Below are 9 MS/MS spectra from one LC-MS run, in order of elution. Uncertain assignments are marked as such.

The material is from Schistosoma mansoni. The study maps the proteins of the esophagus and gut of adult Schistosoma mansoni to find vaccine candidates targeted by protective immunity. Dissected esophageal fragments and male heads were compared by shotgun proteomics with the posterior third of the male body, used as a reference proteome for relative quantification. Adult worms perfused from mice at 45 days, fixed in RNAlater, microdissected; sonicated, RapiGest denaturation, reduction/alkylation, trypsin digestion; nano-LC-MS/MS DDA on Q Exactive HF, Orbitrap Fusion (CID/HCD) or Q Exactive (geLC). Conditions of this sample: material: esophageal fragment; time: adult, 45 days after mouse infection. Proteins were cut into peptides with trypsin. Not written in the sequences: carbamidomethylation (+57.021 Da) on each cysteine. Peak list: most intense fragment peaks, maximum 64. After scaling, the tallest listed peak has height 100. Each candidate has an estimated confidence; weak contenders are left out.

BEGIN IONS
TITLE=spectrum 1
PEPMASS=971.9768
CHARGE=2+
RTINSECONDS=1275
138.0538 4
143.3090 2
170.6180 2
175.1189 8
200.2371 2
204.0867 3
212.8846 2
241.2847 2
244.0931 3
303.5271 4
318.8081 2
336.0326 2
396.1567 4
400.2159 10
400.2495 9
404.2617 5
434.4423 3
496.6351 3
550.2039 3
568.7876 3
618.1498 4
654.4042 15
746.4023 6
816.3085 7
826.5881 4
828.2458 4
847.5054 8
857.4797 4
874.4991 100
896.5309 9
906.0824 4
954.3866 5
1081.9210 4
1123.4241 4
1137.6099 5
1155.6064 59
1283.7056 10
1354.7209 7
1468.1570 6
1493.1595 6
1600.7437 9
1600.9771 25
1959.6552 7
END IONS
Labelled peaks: [(175.1189, "y1 +R"), (404.2617, "y3 +TK"), (654.4042, "y5 +HI"), (896.5309, "y7 +EI"), (1155.6064, "y10 +GSD"), (1283.7056, "y11 +K"), (1137.6099, "y10-18")]
First choice: ESQDEAKGSDEIHITKR (90%)
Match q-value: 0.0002; Measured neutral mass: 1941.939 Da

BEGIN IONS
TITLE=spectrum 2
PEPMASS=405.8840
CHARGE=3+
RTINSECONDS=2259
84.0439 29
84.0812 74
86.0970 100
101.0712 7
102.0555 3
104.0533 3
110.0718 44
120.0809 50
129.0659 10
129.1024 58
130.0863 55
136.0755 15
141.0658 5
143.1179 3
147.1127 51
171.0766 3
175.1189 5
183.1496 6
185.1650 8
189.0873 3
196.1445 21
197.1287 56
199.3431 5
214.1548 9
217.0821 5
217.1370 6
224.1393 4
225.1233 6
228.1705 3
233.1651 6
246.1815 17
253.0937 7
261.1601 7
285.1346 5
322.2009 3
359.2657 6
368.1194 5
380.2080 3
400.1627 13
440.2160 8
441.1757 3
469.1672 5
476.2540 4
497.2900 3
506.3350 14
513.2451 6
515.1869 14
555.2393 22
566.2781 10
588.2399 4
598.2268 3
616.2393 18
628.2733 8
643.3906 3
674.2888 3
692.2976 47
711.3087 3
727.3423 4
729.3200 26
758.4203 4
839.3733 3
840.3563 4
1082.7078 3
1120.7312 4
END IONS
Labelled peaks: [(147.1127, "y1 +K"), (246.1815, "y2 +V"), (359.2657, "y3 +I"), (506.3350, "y4 +F"), (643.3906, "y5 +H"), (322.2009, "y5(2+)"), (758.4203, "y6 +D"), (129.1024, "y1-18"), (130.0863, "y1-17"), (228.1705, "y2-18"), (224.1393, "b2-18"), (225.1233, "b2-17"), (440.2160, "b4-18"), (555.2393, "b5-18"), (692.2976, "b6-18"), (839.3733, "b7-18"), (840.3563, "b7-17"), (101.0712, "a1"), (214.1548, "a2"), (189.0873, "int. TD-28"), (217.0821, "int. TD"), (233.1651, "int. FI-28"), (253.0937, "int. DH"), (261.1601, "int. FI"), (285.1346, "int. HF"), (368.1194, "int. DDH"), (400.1627, "int. DHF"), (469.1672, "int. TDDH"), (497.2900, "int. HFIV"), (513.2451, "int. DHFI"), (515.1869, "int. DDHF"), (84.0439, "Imm-Q-17"), (84.0812, "Imm-K-17"), (86.0970, "Imm-L/I"), (110.0718, "Imm-H"), (120.0809, "Imm-F")]
First choice: QLTDDHFIVK (99%)
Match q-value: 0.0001; Measured neutral mass: 1214.630 Da

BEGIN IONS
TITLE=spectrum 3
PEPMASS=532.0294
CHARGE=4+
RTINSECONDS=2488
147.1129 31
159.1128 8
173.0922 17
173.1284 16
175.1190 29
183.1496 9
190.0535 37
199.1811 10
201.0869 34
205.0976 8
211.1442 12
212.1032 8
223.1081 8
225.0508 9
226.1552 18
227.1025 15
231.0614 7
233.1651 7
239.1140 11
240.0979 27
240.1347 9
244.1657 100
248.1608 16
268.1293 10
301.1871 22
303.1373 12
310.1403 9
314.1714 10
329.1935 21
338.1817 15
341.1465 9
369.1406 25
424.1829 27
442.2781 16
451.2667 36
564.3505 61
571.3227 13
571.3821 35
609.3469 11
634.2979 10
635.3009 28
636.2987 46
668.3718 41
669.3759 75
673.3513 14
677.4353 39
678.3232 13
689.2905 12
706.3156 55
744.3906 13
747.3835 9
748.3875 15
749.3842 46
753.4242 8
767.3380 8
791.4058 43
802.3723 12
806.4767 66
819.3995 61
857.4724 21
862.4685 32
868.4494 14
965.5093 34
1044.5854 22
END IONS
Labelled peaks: [(147.1129, "y1 +K"), (248.1608, "y2 +T"), (571.3821, "y5 +PLL"), (868.4494, "y15-18(2+)")]
First choice: NGSLFGSYDKENNKPLLTK (60%)
Measured neutral mass: 2124.088 Da

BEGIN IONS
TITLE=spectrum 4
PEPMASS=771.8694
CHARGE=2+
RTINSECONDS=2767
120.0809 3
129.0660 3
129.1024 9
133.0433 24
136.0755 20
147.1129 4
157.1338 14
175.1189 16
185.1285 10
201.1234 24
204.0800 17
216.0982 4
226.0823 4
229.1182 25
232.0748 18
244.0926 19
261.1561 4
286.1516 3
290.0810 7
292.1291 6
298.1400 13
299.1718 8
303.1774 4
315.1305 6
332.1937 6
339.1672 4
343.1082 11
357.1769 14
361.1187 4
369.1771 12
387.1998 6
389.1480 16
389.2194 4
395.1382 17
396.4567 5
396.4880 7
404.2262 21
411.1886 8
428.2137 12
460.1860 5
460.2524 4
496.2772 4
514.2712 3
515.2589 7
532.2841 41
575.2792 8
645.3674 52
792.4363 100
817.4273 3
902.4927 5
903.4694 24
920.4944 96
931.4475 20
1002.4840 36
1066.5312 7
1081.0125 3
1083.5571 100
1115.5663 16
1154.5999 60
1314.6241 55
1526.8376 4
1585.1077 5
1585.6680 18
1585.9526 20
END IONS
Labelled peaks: [(175.1189, "y1 +R"), (303.1774, "y2 +Q"), (404.2262, "y3 +T"), (532.2841, "y4 +Q"), (645.3674, "y5 +I"), (792.4363, "y6 +F"), (920.4944, "y7 +Q"), (1083.5571, "y8 +Y"), (1154.5999, "y9 +A"), (1314.6241, "y10 +C"), (229.1182, "b2 +VE"), (389.1480, "b3 +C"), (460.1860, "b4 +A"), (286.1516, "y2-17"), (387.1998, "y3-17"), (514.2712, "y4-18"), (515.2589, "y4-17"), (902.4927, "y7-18"), (903.4694, "y7-17"), (1066.5312, "y8-17"), (201.1234, "a2"), (204.0800, "int. CA-28"), (232.0748, "int. CA"), (290.0810, "int. EC"), (292.1291, "int. YQ"), (343.1082, "int. ECA-18"), (361.1187, "int. ECA"), (389.2194, "int. QFI"), (395.1382, "int. CAY"), (120.0809, "Imm-F"), (133.0433, "Imm-C(cam)"), (136.0755, "Imm-Y")]
First choice: VECAYQFIQTQR (99%)
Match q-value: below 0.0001; Measured neutral mass: 1541.724 Da

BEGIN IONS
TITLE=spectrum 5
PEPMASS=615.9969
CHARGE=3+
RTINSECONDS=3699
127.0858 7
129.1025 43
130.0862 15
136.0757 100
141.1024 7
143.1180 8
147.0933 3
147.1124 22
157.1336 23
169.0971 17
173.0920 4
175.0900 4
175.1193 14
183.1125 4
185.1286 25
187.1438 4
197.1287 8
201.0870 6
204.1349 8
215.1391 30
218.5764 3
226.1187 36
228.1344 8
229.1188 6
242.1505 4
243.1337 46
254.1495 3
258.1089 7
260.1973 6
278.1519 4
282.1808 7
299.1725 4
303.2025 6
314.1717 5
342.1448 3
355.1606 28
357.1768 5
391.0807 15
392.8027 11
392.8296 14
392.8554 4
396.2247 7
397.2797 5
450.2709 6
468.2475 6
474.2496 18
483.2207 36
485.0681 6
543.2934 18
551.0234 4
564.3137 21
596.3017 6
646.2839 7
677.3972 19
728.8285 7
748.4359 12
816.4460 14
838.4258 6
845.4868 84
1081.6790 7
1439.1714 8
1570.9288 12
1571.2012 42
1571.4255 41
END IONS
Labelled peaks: [(147.1124, "y1 +K"), (204.1349, "y2 +G"), (303.2025, "y3 +V"), (450.2709, "y4 +F"), (564.3137, "y5 +N"), (677.3972, "y6 +I"), (748.4359, "y7 +A"), (845.4868, "y8 +P"), (243.1337, "b2 +IE"), (838.4258, "b7"), (129.1025, "y1-18"), (130.0862, "y1-17"), (215.1391, "a2"), (282.1808, "int. PAI"), (299.1725, "int. AIN"), (355.1606, "int. PQE"), (396.2247, "int. PAIN"), (468.2475, "int. EIPQ"), (483.2207, "int. PQEQ"), (543.2934, "int. PAINF"), (646.2839, "int. PQEQY"), (136.0757, "Imm-Y")]
First choice: IEIPQEQYPAINFVGK (99%)
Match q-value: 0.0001; Measured neutral mass: 1844.969 Da

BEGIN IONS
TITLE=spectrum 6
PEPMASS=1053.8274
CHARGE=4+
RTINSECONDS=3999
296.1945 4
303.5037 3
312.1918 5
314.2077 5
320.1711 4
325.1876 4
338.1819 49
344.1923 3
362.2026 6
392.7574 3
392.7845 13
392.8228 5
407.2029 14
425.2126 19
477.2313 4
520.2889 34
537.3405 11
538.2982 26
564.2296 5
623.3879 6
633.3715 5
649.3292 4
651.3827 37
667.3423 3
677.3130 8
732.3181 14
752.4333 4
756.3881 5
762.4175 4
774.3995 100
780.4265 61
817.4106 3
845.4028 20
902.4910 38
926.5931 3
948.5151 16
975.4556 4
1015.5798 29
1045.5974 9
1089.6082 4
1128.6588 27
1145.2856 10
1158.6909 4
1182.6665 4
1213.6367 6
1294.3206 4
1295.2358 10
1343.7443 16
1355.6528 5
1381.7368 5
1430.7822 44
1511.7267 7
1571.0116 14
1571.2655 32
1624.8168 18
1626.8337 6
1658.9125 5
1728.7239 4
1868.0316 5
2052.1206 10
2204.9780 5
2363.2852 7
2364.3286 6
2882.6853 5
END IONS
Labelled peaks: [(362.2026, "y3 +QSK"), (477.2313, "y4 +D"), (774.3995, "y7 +PSL"), (902.4910, "y8 +K"), (1015.5798, "y9 +I"), (1128.6588, "y10 +L"), (1343.7443, "y12 +SQ"), (1430.7822, "y13 +S"), (1868.0316, "y17"), (2052.1206, "y19 +PS"), (2363.2852, "y22 +PLT"), (338.1819, "b3 +SHI"), (425.2126, "b4 +S"), (538.2982, "b5 +L"), (651.3827, "b6 +L"), (780.4265, "b7 +E"), (948.5151, "b9 +PA"), (1511.7267, "b14"), (1624.8168, "b15 +L"), (344.1923, "y3-18"), (756.3881, "y7-18"), (320.1711, "b3-18"), (407.2029, "b4-18"), (520.2889, "b5-18"), (633.3715, "b6-18"), (762.4175, "b7-18"), (623.3879, "a6"), (752.4333, "a7"), (296.1945, "int. ISL-18"), (312.1918, "int. PLT"), (314.2077, "int. ISL"), (325.1876, "int. PIN"), (537.3405, "int. PKPLT"), (564.2296, "int. PSSYE"), (677.3130, "int. PSSYEL")]
First choice: SHISLLEPAPSSYELPKPLTPSPINISSQLIKPSLDQSK (99%)
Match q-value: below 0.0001; Measured neutral mass: 4211.280 Da

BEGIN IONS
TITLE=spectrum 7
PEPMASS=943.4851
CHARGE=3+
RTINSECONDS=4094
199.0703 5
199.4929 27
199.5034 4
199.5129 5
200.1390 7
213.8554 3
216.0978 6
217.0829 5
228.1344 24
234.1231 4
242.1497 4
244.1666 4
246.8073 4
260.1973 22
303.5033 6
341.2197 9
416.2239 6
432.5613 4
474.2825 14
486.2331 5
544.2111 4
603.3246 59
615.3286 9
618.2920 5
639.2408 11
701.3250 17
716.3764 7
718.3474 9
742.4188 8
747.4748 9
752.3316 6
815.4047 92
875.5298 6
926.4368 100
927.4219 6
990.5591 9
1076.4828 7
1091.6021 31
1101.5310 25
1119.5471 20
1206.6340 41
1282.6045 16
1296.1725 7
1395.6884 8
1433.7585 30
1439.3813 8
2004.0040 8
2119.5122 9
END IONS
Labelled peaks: [(260.1973, "y2 +LK"), (747.4748, "y6"), (875.5298, "y7 +Q"), (990.5591, "y8 +D"), (1091.6021, "y9 +T"), (1206.6340, "y10 +D"), (1433.7585, "y12 +NL"), (615.3286, "b5"), (716.3764, "b6 +T"), (1119.5471, "b10"), (1282.6045, "b11 +Y"), (1395.6884, "b12 +I"), (1101.5310, "b10-18"), (341.2197, "int. INL")]
First choice: KMNQLTTSQSYINLDTDQFNLLLK (90%)
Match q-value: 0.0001; Measured neutral mass: 2827.433 Da

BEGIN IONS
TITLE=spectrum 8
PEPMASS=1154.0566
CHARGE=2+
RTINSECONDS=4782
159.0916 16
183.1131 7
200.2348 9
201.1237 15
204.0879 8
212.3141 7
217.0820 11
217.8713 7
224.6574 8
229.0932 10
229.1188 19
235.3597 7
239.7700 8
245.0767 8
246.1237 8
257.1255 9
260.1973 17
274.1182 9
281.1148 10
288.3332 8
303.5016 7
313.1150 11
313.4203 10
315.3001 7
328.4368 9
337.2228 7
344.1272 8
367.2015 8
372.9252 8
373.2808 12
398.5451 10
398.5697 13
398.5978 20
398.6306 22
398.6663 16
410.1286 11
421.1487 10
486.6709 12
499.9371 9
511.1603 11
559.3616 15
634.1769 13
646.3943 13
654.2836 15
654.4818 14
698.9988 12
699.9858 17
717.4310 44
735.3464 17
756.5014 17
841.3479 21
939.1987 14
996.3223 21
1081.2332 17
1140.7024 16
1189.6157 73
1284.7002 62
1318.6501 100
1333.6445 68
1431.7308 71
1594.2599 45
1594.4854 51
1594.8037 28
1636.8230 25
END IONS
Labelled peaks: [(260.1973, "y2 +LK"), (373.2808, "y3 +I"), (559.3616, "y4 +W"), (646.3943, "y5 +S"), (717.4310, "y6 +A"), (1189.6157, "y10"), (1318.6501, "y11 +E"), (1431.7308, "y12 +I"), (229.1188, "b2 +ID"), (654.2836, "b6-18"), (201.1237, "a2"), (159.0916, "Imm-W")]
First choice: IDTNNNGFIEDDELASWILK (90%)
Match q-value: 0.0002; Measured neutral mass: 2306.099 Da

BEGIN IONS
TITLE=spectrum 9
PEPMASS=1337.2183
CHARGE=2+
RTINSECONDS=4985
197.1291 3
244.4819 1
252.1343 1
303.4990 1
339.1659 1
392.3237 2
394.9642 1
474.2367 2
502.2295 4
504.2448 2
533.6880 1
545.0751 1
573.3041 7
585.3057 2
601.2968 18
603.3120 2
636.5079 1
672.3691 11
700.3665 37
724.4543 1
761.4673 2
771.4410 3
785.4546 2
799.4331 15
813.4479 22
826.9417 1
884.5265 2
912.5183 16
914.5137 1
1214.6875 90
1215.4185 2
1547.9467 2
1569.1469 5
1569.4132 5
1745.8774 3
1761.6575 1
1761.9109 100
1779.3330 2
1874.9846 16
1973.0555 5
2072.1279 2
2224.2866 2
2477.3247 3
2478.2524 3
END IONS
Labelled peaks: [(761.4673, "y6"), (1214.6875, "y10"), (1761.9109, "y15"), (1874.9846, "y16 +I"), (2477.3247, "y22"), (197.1291, "b2 +VP"), (601.2968, "b6"), (700.3665, "b7 +V"), (799.4331, "b8 +V"), (912.5183, "b9 +I"), (573.3041, "a6"), (672.3691, "a7"), (771.4410, "a8"), (884.5265, "a9"), (252.1343, "int. PPG"), (339.1659, "int. PPGS"), (502.2295, "int. PPGSY"), (504.2448, "int. PGSYV"), (603.3120, "int. PGSYVV")]
First choice: VPPGSYVVIPSTFDPNIEVNFILR (90%)
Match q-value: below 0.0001; Measured neutral mass: 2672.422 Da